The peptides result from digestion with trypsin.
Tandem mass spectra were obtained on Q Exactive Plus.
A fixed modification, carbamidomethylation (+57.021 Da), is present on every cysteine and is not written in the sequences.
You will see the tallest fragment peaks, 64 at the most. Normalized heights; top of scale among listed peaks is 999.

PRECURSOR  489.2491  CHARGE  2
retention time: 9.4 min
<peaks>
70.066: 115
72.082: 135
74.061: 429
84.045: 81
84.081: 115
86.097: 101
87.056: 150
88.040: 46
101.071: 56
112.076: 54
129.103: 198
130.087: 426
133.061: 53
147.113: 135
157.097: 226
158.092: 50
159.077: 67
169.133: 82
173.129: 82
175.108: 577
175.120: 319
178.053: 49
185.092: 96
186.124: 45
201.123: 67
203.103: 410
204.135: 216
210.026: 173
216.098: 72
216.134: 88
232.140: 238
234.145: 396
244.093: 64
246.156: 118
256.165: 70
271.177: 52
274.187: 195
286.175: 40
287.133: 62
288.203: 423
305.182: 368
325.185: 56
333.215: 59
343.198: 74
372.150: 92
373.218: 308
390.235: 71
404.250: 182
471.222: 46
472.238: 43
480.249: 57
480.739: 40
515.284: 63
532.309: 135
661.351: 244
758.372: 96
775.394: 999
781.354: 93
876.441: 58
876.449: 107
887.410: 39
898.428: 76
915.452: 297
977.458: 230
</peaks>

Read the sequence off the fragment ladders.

Converting the precursor at m/z 489.2491 (2+) to neutral mass gives 976.484 Da.

We read the y series from the C-terminus, starting from water plus a proton (19.018):
y1 147.113: +128.095 = K
y2 204.135: +57.022 = G
y3 305.182: +101.047 = T
y4 404.250: +99.068 = V
y5 532.309: +128.059 = Q
y6 661.351: +129.042 = E
y7 775.394: +114.043 = N
y8 876.441: +101.047 = T
Delta (MH+ - last y): 101.05 = T

The spectrum is assigned to TTNEQVTGK, calculated mass 976.483 Da.

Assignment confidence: 0.99
Marked peaks: 72.082 = imm V; 74.061 = a1; 84.045 = imm E-H2O; 84.081 = imm K-NH3; 87.056 = imm N; 101.071 = imm Q; 129.103 = y1-H2O; 130.087 = y1-NH3; 147.113 = y1; 159.077 = internal TG; 173.129 = internal VT-CO; 175.108 = a2; 185.092 = b2-H2O; 186.124 = y2-H2O; 201.123 = internal VT; 203.103 = b2; 204.135 = y2; 216.098 = internal TN; 244.093 = internal NE; 305.182 = y3; 372.150 = internal NEQ; 404.250 = y4; 471.222 = internal NEQV; 480.249 = prec-H2O^2+; 480.739 = prec-NH3^2+; 515.284 = y5-NH3; 532.309 = y5; 661.351 = y6; 758.372 = y7-NH3; 775.394 = y7; 876.441 = y8